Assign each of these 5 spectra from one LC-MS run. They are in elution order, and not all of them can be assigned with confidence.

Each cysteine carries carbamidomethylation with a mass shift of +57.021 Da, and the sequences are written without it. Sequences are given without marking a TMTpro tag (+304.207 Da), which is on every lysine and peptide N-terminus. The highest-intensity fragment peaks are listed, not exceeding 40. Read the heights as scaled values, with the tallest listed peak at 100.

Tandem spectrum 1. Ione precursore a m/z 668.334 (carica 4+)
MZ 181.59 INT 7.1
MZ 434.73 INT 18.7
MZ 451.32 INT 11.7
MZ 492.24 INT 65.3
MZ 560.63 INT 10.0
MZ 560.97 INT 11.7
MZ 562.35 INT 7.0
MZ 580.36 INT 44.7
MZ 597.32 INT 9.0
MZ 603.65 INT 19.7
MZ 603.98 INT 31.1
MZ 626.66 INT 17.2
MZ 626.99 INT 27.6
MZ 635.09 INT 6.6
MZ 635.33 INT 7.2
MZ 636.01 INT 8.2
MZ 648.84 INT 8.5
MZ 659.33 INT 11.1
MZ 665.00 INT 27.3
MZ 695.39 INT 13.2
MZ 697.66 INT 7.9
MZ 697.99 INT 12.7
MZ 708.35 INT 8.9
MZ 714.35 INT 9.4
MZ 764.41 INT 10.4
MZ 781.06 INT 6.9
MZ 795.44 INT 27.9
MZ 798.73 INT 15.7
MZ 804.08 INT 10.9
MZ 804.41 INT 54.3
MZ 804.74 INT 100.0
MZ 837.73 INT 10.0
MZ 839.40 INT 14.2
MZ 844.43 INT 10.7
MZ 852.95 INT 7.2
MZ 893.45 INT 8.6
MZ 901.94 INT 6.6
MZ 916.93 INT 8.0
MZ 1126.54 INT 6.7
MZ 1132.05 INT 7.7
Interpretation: YERDDTKYES[+79.9663]DEK
Conf.: 95%
Other candidates: none in contention
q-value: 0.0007; From protein: Ubiquitin-like protein, putative (PF3D7_0922100, Q8I2T2); Residues: 365-377
Annotation:
MZ 181.59 INT 7.1 = ?
MZ 434.73 INT 18.7 = b4++
MZ 451.32 INT 11.7 = y1+
MZ 492.24 INT 65.3 = b5++
MZ 560.63 INT 10.0 = b8+++
MZ 560.97 INT 11.7 = b8+++ isotope
MZ 562.35 INT 7.0 = y2-H2O+
MZ 580.36 INT 44.7 = y2+
MZ 597.32 INT 9.0 = b2+
MZ 603.65 INT 19.7 = b9+++
MZ 603.98 INT 31.1 = b9+++ isotope
MZ 626.66 INT 17.2 = ?
MZ 626.99 INT 27.6 = ?
MZ 635.09 INT 6.6 = ?
MZ 635.33 INT 7.2 = ?
MZ 636.01 INT 8.2 = ?
MZ 648.84 INT 8.5 = ?
MZ 659.33 INT 11.1 = ?
MZ 665.00 INT 27.3 = ?
MZ 695.39 INT 13.2 = y3+
MZ 697.66 INT 7.9 = b11+++
MZ 697.99 INT 12.7 = b11+++ isotope
MZ 708.35 INT 8.9 = ?
MZ 714.35 INT 9.4 = ?
MZ 764.41 INT 10.4 = y4-H3PO4+
MZ 781.06 INT 6.9 = ?
MZ 795.44 INT 27.9 = y8-H3PO4++
MZ 798.73 INT 15.7 = ?
MZ 804.08 INT 10.9 = ?
MZ 804.41 INT 54.3 = ?
MZ 804.74 INT 100.0 = ?
MZ 837.73 INT 10.0 = ?
MZ 839.40 INT 14.2 = ?
MZ 844.43 INT 10.7 = y8++
MZ 852.95 INT 7.2 = y9-H3PO4++
MZ 893.45 INT 8.6 = y5-H3PO4+
MZ 901.94 INT 6.6 = y9++
MZ 916.93 INT 8.0 = ?
MZ 1126.54 INT 6.7 = ?
MZ 1132.05 INT 7.7 = ?

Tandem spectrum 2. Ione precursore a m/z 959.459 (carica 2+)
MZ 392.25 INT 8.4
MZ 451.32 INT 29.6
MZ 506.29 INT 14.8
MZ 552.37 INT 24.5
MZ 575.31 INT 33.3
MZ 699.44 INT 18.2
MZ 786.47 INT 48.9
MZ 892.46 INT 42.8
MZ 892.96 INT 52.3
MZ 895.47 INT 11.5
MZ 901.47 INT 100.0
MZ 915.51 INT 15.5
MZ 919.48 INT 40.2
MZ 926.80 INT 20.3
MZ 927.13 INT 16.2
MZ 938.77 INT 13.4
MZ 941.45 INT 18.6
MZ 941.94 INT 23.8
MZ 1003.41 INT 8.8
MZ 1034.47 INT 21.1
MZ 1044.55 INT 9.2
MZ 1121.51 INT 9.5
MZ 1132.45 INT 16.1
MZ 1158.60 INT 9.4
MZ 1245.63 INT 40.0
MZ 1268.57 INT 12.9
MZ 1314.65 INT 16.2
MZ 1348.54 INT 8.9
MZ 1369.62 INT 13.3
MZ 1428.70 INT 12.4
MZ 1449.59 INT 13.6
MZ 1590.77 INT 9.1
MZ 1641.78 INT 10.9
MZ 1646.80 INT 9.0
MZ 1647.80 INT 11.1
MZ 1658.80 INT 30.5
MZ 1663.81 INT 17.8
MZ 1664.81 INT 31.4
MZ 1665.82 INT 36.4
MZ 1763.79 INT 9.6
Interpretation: SNS[+79.9663]SNEESFTK
Conf.: 90%
Other candidates: SNSS[+79.9663]NEESFTK (5%)
From protein: Serine/threonine-protein phosphatase (PF3D7_1018200, C6S3C9); Residues: 955-965
Annotation for the first candidate:
MZ 392.25 INT 8.4 = b1+
MZ 451.32 INT 29.6 = y1+
MZ 506.29 INT 14.8 = b2+
MZ 552.37 INT 24.5 = y2+
MZ 575.31 INT 33.3 = b3-H3PO4+
MZ 699.44 INT 18.2 = y3+
MZ 786.47 INT 48.9 = y4+
MZ 892.46 INT 42.8 = ?
MZ 892.96 INT 52.3 = ?
MZ 895.47 INT 11.5 = ?
MZ 901.47 INT 100.0 = ?
MZ 915.51 INT 15.5 = y5+
MZ 919.48 INT 40.2 = ?
MZ 926.80 INT 20.3 = ?
MZ 927.13 INT 16.2 = ?
MZ 938.77 INT 13.4 = ?
MZ 941.45 INT 18.6 = ?
MZ 941.94 INT 23.8 = ?
MZ 1003.41 INT 8.8 = b6+
MZ 1034.47 INT 21.1 = b7-H3PO4+
MZ 1044.55 INT 9.2 = y6+
MZ 1121.51 INT 9.5 = b8-H3PO4+
MZ 1132.45 INT 16.1 = b7+
MZ 1158.60 INT 9.4 = y7+
MZ 1245.63 INT 40.0 = y8+
MZ 1268.57 INT 12.9 = b9-H3PO4+
MZ 1314.65 INT 16.2 = y9-H3PO4+
MZ 1348.54 INT 8.9 = b9-H2O+
MZ 1369.62 INT 13.3 = b10-H3PO4+
MZ 1428.70 INT 12.4 = y10-H3PO4+
MZ 1449.59 INT 13.6 = b10-H2O+
MZ 1590.77 INT 9.1 = ?
MZ 1641.78 INT 10.9 = ?
MZ 1646.80 INT 9.0 = ?
MZ 1647.80 INT 11.1 = ?
MZ 1658.80 INT 30.5 = ?
MZ 1663.81 INT 17.8 = ?
MZ 1664.81 INT 31.4 = ?
MZ 1665.82 INT 36.4 = ?
MZ 1763.79 INT 9.6 = ?

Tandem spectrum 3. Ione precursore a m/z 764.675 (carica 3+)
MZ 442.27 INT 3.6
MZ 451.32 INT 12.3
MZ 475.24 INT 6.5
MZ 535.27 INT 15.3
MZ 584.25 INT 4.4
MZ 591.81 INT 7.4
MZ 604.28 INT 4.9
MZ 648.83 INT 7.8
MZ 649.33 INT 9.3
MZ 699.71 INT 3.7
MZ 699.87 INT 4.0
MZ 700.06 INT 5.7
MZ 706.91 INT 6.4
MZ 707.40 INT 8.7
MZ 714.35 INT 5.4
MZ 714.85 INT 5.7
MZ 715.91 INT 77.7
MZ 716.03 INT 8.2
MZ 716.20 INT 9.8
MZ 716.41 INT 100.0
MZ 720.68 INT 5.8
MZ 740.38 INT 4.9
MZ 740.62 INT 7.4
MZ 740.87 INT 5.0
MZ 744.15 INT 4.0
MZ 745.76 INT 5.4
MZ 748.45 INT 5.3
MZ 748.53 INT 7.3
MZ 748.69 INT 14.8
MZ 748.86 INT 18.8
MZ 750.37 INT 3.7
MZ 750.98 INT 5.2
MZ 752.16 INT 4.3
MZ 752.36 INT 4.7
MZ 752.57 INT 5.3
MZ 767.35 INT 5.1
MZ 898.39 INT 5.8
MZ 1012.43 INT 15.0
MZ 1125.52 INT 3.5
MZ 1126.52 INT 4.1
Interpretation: HSLS[+79.9663]DNEINMYEYHR
Conf.: 55%
Other candidates: HS[+79.9663]LSDNEINMYEYHR (45%)
From protein: Pantothenate kinase 2, putative (PF3D7_1437400, Q8IL92); Residues: 568-582
Annotation for the first candidate:
MZ 442.27 INT 3.6 = b1+
MZ 451.32 INT 12.3 = ?
MZ 475.24 INT 6.5 = y3+
MZ 535.27 INT 15.3 = b7-H3PO4++
MZ 584.25 INT 4.4 = b7++
MZ 591.81 INT 7.4 = b8-H3PO4++
MZ 604.28 INT 4.9 = y4+
MZ 648.83 INT 7.8 = b9-H3PO4++
MZ 649.33 INT 9.3 = b9-H3PO4++ isotope
MZ 699.71 INT 3.7 = ?
MZ 699.87 INT 4.0 = ?
MZ 700.06 INT 5.7 = ?
MZ 706.91 INT 6.4 = ?
MZ 707.40 INT 8.7 = ?
MZ 714.35 INT 5.4 = b10-H3PO4++
MZ 714.85 INT 5.7 = b10-H3PO4++ isotope
MZ 715.91 INT 77.7 = ?
MZ 716.03 INT 8.2 = ?
MZ 716.20 INT 9.8 = ?
MZ 716.41 INT 100.0 = ?
MZ 720.68 INT 5.8 = ?
MZ 740.38 INT 4.9 = ?
MZ 740.62 INT 7.4 = ?
MZ 740.87 INT 5.0 = ?
MZ 744.15 INT 4.0 = ?
MZ 745.76 INT 5.4 = ?
MZ 748.45 INT 5.3 = ?
MZ 748.53 INT 7.3 = ?
MZ 748.69 INT 14.8 = ?
MZ 748.86 INT 18.8 = ?
MZ 750.37 INT 3.7 = ?
MZ 750.98 INT 5.2 = ?
MZ 752.16 INT 4.3 = ?
MZ 752.36 INT 4.7 = ?
MZ 752.57 INT 5.3 = ?
MZ 767.35 INT 5.1 = y5+
MZ 898.39 INT 5.8 = y6+
MZ 1012.43 INT 15.0 = y7+
MZ 1125.52 INT 3.5 = y8+
MZ 1126.52 INT 4.1 = y8+ isotope

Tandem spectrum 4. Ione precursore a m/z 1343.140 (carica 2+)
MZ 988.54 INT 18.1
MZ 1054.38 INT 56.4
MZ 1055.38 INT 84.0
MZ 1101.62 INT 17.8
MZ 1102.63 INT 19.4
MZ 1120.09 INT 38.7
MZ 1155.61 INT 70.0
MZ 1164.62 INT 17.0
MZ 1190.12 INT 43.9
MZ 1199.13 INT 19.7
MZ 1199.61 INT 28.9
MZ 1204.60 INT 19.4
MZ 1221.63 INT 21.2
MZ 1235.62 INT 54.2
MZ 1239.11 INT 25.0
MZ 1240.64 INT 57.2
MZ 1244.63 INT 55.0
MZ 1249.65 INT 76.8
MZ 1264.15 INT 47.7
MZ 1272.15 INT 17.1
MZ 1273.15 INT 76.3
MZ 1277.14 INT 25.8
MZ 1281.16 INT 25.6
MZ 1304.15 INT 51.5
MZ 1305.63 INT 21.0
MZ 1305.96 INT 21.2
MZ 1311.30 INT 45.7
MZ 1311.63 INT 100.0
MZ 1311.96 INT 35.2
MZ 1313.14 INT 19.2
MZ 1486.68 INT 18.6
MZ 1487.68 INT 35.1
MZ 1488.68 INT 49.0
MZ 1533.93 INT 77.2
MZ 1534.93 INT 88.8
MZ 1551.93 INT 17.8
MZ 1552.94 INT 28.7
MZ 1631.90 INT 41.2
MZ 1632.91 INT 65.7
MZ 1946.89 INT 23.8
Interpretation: RLSS[+79.9663]EEIKPAGCCSAACT
Conf.: 35%
Other candidates: RLS[+79.9663]SEEIKPAGCCSAACT (25%)
Annotation for the first candidate:
MZ 988.54 INT 18.1 = b6-H3PO4+
MZ 1054.38 INT 56.4 = y10+
MZ 1055.38 INT 84.0 = ?
MZ 1101.62 INT 17.8 = b7-H3PO4+
MZ 1102.63 INT 19.4 = b7-H3PO4+ isotope
MZ 1120.09 INT 38.7 = ?
MZ 1155.61 INT 70.0 = ?
MZ 1164.62 INT 17.0 = ?
MZ 1190.12 INT 43.9 = ?
MZ 1199.13 INT 19.7 = ?
MZ 1199.61 INT 28.9 = b7+
MZ 1204.60 INT 19.4 = ?
MZ 1221.63 INT 21.2 = ?
MZ 1235.62 INT 54.2 = ?
MZ 1239.11 INT 25.0 = ?
MZ 1240.64 INT 57.2 = ?
MZ 1244.63 INT 55.0 = ?
MZ 1249.65 INT 76.8 = ?
MZ 1264.15 INT 47.7 = ?
MZ 1272.15 INT 17.1 = ?
MZ 1273.15 INT 76.3 = ?
MZ 1277.14 INT 25.8 = ?
MZ 1281.16 INT 25.6 = ?
MZ 1304.15 INT 51.5 = ?
MZ 1305.63 INT 21.0 = ?
MZ 1305.96 INT 21.2 = ?
MZ 1311.30 INT 45.7 = ?
MZ 1311.63 INT 100.0 = ?
MZ 1311.96 INT 35.2 = ?
MZ 1313.14 INT 19.2 = ?
MZ 1486.68 INT 18.6 = y11+
MZ 1487.68 INT 35.1 = ?
MZ 1488.68 INT 49.0 = ?
MZ 1533.93 INT 77.2 = b8-H3PO4+
MZ 1534.93 INT 88.8 = b8-H3PO4+ isotope
MZ 1551.93 INT 17.8 = ?
MZ 1552.94 INT 28.7 = ?
MZ 1631.90 INT 41.2 = b8+
MZ 1632.91 INT 65.7 = b8+ isotope
MZ 1946.89 INT 23.8 = ?

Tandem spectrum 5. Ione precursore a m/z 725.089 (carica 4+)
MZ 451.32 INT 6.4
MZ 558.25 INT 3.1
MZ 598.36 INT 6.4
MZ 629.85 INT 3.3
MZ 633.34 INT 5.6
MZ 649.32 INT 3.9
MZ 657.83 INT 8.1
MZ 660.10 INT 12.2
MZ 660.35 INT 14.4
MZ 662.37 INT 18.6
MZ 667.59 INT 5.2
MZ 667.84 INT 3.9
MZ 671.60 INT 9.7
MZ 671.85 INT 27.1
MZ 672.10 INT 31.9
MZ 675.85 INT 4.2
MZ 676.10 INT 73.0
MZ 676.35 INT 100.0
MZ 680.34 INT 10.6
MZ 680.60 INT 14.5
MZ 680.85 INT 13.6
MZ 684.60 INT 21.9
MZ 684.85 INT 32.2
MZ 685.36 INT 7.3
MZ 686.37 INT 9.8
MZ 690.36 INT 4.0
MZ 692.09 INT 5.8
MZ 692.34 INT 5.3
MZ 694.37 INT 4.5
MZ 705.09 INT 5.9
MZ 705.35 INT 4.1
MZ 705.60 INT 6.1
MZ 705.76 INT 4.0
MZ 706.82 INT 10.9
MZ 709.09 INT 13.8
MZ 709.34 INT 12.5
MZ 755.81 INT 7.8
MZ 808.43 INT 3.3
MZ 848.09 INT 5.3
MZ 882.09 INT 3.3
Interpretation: MNT[+79.9663]NNRS[+79.9663]IDERNNYLM[+15.9949]K
Conf.: 90%
Other candidates: none in contention
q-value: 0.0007; From protein: Acyl-CoA synthetase (PF3D7_1238800, Q8I535); Residues: 333-349
Annotation:
MZ 451.32 INT 6.4 = y1+
MZ 558.25 INT 3.1 = b6++
MZ 598.36 INT 6.4 = y2+
MZ 629.85 INT 3.3 = y7++
MZ 633.34 INT 5.6 = b3-H3PO4+
MZ 649.32 INT 3.9 = ?
MZ 657.83 INT 8.1 = ?
MZ 660.10 INT 12.2 = ?
MZ 660.35 INT 14.4 = ?
MZ 662.37 INT 18.6 = y8-CH4SO++
MZ 667.59 INT 5.2 = ?
MZ 667.84 INT 3.9 = ?
MZ 671.60 INT 9.7 = ?
MZ 671.85 INT 27.1 = ?
MZ 672.10 INT 31.9 = ?
MZ 675.85 INT 4.2 = ?
MZ 676.10 INT 73.0 = ?
MZ 676.35 INT 100.0 = ?
MZ 680.34 INT 10.6 = ?
MZ 680.60 INT 14.5 = ?
MZ 680.85 INT 13.6 = ?
MZ 684.60 INT 21.9 = ?
MZ 684.85 INT 32.2 = ?
MZ 685.36 INT 7.3 = y8-H2O++
MZ 686.37 INT 9.8 = ?
MZ 690.36 INT 4.0 = ?
MZ 692.09 INT 5.8 = ?
MZ 692.34 INT 5.3 = ?
MZ 694.37 INT 4.5 = y8++
MZ 705.09 INT 5.9 = ?
MZ 705.35 INT 4.1 = ?
MZ 705.60 INT 6.1 = ?
MZ 705.76 INT 4.0 = ?
MZ 706.82 INT 10.9 = b9-H3PO4++
MZ 709.09 INT 13.8 = precursor-CH4SO++++
MZ 709.34 INT 12.5 = precursor-CH4SO++++ isotope
MZ 755.81 INT 7.8 = b9++
MZ 808.43 INT 3.3 = y10++
MZ 848.09 INT 5.3 = ?
MZ 882.09 INT 3.3 = ?

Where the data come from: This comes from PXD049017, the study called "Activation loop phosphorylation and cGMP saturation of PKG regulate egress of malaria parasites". The sample comes from Plasmodium falciparum 3D7. Experimental condition: strain: 3D7; material: schizonts; treatment: compound 2 for 2 h then washout for 15 min; extract: phosphopeptides (SMOAC TiO2 and Fe-NTA), high pH reversed-phase fraction; tmt mix: PKG-GFP control, pkg T695A and pkg T695E lines (rapamycin treated), 3 biological x 2 technical replicates; fraction: 4. enzyme=trypsin. Fragmentation: CID; instrument: Orbitrap Eclipse.